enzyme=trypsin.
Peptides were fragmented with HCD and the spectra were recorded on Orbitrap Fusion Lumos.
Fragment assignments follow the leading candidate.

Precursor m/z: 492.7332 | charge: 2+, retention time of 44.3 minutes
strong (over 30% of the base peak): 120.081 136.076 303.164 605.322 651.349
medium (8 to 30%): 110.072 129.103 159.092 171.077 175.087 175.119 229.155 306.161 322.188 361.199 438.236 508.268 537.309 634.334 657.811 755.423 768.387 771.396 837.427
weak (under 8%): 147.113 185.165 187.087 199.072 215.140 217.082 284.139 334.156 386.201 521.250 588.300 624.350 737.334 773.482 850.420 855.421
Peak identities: 175.119 y1 | 322.188 y2 | 508.268 y3 | 605.322 y4 | 303.164 y4++ | 768.387 y5 | 855.421 y6 | 217.082 b2 | 588.300 y4-NH3 | 199.072 b2-H2O | 284.139 internal PW | 306.161 internal WF-CO | 334.156 internal WF | 120.081 immonium F | 136.076 immonium Y | 159.092 immonium W
Possible identities:
- ESYPWFR - near certain
Modified residues: none
Elemental formula: C48H61N11O12
Theoretical neutral mass: 983.4501 Da
Bonds covered: 6 of 6
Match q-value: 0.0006
Measured neutral mass: 983.452 Da
Stretches of unproven order: none